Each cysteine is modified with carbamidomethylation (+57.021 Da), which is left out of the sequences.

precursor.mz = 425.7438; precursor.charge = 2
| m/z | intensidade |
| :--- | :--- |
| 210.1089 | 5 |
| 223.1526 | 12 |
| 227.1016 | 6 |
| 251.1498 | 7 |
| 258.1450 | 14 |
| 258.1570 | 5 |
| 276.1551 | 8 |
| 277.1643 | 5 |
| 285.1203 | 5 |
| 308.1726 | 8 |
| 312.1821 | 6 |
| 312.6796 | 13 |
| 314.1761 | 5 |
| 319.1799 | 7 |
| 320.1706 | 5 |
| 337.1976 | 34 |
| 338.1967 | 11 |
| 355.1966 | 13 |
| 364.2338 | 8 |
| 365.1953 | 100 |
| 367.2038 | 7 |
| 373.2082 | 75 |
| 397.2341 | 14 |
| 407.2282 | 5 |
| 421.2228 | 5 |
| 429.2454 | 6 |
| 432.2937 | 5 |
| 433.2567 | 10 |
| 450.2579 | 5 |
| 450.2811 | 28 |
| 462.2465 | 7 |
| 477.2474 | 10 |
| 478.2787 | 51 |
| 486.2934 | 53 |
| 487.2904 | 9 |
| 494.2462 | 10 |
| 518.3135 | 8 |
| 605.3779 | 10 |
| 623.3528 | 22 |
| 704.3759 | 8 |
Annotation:
365.20: b4
373.21: y3
486.29: y4
478.28: b5
337.20: a4
450.28: a5
623.35: y5
258.15: y2-18
397.23: y7^2+
355.20: y3-18
477.25: int(HIPE)
276.16: y2
364.23: int(IHI)
704.38: b7
308.17: int(GIH)
251.15: int(IH)
227.10: int(PE)
312.18: y5^2+
Assignment: GGIHIPEK (confidence 45%); else GGLHLPEK (confidence 45%); else GGLHIPEK (confidence 5%)
The I/L forms fit the peaks equally well.

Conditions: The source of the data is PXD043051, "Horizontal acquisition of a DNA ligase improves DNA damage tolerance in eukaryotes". Sample: Adineta vaga. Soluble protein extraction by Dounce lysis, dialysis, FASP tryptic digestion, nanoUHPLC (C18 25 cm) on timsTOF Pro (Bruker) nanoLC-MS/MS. The sample: material: whole animal soluble protein extract. The digestion used trypsin. Instrument of acquisition: timsTOF Pro.